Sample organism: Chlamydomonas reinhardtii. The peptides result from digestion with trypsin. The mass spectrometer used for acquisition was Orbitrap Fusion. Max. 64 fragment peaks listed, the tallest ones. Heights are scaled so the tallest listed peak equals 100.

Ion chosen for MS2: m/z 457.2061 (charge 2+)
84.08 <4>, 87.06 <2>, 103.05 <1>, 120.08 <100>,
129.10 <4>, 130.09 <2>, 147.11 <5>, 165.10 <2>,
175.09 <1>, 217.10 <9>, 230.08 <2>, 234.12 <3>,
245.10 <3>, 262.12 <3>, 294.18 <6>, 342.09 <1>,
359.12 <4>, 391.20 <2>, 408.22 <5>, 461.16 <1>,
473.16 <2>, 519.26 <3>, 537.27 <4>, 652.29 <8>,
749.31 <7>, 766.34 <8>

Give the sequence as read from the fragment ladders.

The precursor sits at m/z 457.2061 with charge 2+, so the neutral mass is 912.398 Da.

The y series goes from the C-terminus, and its starting value is water plus a proton (19.018):
y1 147.11: +128.09 = K
y2 294.18: +147.07 = F
y3 408.22: +114.04 = N
y4 537.27: +129.05 = E
y5 652.29: +115.02 = D
y6 766.34: +114.05 = N
Delta (MH+ - last y): 147.06 = F

The match is the peptide FNDENFK. Its calculated mass is 912.398 Da.

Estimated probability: 99%
Assignments: 84.08 imm. K-NH3, 87.06 imm. N, 120.08 imm. F, 129.10 y1-H2O, 130.09 y1-NH3, 147.11 y1, 230.08 internal-ND, 234.12 a2, 262.12 b2, 294.18 y2, 359.12 internal-NDE, 391.20 y3-NH3, 408.22 y3, 473.16 internal-NDEN, 519.26 y4-H2O, 537.27 y4, 652.29 y5, 749.31 y6-NH3, 766.34 y6